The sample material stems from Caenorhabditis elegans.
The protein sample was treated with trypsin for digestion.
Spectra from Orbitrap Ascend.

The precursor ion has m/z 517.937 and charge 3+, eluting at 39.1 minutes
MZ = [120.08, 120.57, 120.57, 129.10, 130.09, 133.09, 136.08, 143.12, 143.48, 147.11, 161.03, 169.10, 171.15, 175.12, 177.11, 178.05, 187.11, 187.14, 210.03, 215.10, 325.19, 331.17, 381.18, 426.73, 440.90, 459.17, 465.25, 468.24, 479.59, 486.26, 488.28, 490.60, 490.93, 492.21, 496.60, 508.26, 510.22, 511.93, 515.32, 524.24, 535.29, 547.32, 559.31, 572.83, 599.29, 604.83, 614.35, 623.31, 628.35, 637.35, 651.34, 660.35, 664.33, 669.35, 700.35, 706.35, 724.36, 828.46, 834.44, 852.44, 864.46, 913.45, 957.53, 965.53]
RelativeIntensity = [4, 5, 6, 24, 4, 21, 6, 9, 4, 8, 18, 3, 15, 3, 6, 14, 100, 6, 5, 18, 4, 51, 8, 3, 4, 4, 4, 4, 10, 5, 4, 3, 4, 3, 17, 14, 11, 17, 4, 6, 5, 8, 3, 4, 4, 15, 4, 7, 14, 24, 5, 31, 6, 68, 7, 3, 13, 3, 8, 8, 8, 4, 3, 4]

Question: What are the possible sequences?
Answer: {"DVEDKIKTLESM[Oxidation]K": 0.99}

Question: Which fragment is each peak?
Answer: 187.11 (a2), 669.35 (y11++), 660.35 (y11-H2O++), 637.35 (y11-CH4SO++), 129.10 (y1-H2O), 215.10 (b2), 511.93 (precursor-H2O+++), 496.60 (precursor-CH4SO+++), 604.83 (y10++), 724.36 (y6), 510.22 (y4), 479.59 (y12+++), 381.18 (y3), 834.44 (y7-H2O), 147.11 (y1), 547.32 (y9++), 852.44 (y7), 700.35 (b6), 623.31 (y5), 486.26 (internal-EDKI), 130.09 (y1-NH3), 965.53 (y8), 572.83 (y10-CH4SO++), 515.32 (y9-CH4SO++), 465.25 (b8++), 426.73 (y7++), 706.35 (y6-H2O), 492.21 (y4-H2O), 559.31 (y5-CH4SO)